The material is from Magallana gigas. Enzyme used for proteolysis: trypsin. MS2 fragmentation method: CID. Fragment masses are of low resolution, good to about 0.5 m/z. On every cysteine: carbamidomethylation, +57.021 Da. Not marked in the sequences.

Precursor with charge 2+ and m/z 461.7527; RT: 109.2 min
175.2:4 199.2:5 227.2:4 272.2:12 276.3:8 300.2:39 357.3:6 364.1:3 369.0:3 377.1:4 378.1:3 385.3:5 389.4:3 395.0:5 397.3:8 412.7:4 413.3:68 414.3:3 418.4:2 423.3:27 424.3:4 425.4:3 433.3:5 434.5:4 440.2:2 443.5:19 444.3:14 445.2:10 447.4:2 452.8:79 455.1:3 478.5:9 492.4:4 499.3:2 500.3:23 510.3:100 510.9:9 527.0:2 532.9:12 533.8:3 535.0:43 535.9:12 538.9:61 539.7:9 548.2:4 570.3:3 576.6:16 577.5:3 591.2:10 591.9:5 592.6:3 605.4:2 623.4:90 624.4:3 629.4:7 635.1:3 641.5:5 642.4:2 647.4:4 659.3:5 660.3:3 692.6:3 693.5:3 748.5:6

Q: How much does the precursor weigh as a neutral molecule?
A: The calculation (m/z − 1.00728) × 2 returns 921.491 Da.

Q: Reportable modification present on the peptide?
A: Yes - acetylation on the N-terminus.

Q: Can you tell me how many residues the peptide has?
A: 8 residues long.

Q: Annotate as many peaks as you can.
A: y1 at 175.2; a3 at 272.2; y2 at 276.3; b3 at 300.2; b4 at 413.3; b4 M+1 at 414.3; y3 at 423.3; y3 M+1 at 424.3; precursor-H2O^2 at 452.8; y4-H2O at 492.4; b5 at 500.3; y4 at 510.3; y5-H2O at 605.4; y5 at 623.4; y5 M+1 at 624.4; b6-H2O at 629.4; b6 at 647.4; b7 at 748.5

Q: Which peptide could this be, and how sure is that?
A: [Acetyl]-SGLISFTR (confident, 99%)

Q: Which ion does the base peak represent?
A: The m/z 510.3 peak is y4, meaning the last 4 residues (SFTR), charge 1+.

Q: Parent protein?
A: Uncharacterized protein (A0A8W8M7U6), residues 7 to 14 (not unique: other genes encoding it, 1).

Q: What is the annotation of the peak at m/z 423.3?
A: m/z 423.3 is identified as y3, representing the last 3 residues (FTR), charge 1+.